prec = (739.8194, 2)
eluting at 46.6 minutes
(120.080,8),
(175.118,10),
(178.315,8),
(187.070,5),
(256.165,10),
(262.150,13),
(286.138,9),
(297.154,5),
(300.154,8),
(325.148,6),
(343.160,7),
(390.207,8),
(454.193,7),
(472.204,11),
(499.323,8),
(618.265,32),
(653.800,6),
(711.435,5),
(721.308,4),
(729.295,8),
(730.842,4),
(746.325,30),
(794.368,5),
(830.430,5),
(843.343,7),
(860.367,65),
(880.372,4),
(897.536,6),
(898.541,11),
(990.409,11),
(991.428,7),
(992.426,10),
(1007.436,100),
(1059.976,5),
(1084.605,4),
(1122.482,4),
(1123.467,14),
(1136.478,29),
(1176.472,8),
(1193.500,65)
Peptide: GDLGEFNQC(+125.05)QSR (prob. 0.99)
Molecular formula: C60H91N19O23S | Calculated monoisotopic mass: 1477.6256 Da | Precursor error: -0.9 ppm | Explained intensity: 79% | Bond coverage: 10 of 11 | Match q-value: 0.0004 | Measured neutral mass: 1477.624 Da
Ion assignments:
(120.080,8) immonium F,
(175.118,10) y1,
(178.315,8) ?,
(187.070,5) int. GE,
(256.165,10) ?,
(262.150,13) y2,
(286.138,9) b3,
(297.154,5) ?,
(300.154,8) int. LGE,
(325.148,6) b4-H2O,
(343.160,7) b4,
(390.207,8) y3,
(454.193,7) b5-H2O,
(472.204,11) b5,
(499.323,8) ?,
(618.265,32) y4,
(653.800,6) y10^2,
(711.435,5) ?,
(721.308,4) ?,
(729.295,8) y5-NH3,
(730.842,4) ?,
(746.325,30) y5,
(794.368,5) ?,
(830.430,5) ?,
(843.343,7) y6-NH3,
(860.367,65) y6,
(880.372,4) ?,
(897.536,6) ?,
(898.541,11) ?,
(990.409,11) y7-NH3,
(991.428,7) ?,
(992.426,10) ?,
(1007.436,100) y7,
(1059.976,5) ?,
(1084.605,4) ?,
(1122.482,4) ?,
(1123.467,14) ?,
(1136.478,29) y8,
(1176.472,8) y9-NH3,
(1193.500,65) y9

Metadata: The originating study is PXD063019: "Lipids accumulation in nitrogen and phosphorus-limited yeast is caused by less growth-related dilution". The study covers Yarrowia lipolytica and Rhodotorula toruloides. The sample: strain: IFO0880; material: cells; method: label-free data-dependent acquisition, Orbitrap Fusion Lumos. The protein sample was treated with trypsin for digestion. Fragmentation was done with HCD.